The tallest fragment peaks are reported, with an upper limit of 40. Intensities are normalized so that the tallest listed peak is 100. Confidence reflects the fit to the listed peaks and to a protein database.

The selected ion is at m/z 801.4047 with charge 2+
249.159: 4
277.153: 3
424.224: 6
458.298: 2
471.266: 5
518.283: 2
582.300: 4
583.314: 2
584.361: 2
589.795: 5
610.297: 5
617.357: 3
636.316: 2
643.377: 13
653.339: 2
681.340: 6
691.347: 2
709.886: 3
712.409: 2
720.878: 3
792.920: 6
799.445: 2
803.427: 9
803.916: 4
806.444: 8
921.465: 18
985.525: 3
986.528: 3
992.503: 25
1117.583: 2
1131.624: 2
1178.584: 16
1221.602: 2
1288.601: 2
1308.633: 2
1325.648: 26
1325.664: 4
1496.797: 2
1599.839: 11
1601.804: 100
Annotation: 458.30 is y3; 643.38 is y5; 806.44 is y6; 921.47 is y7; 992.50 is y8; 1178.58 is y9; 589.80 is y9++; 1325.65 is y10; 277.15 is b2; 424.22 is b3; 610.30 is b4; 681.34 is b5; 1308.63 is y10-NH3; 249.16 is a2; 1601.80 is prec
Assignment: YLFWADYGQK[+86.0368]PK (confidence 0.85); alternatively YLFWADYGQKPK[+86.0368] (confidence 0.05)
Molecular formula: C79H108N16O20; Bond coverage: 7 of 11; Organism: Mus musculus

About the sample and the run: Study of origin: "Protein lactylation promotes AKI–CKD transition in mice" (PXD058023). Species: Mus musculus. Peptides were produced with trypsin as the protease. Acquisition was done on timsTOF Pro. Fragment m/z values are singly charged equivalents where a charge could be assigned, and as recorded otherwise.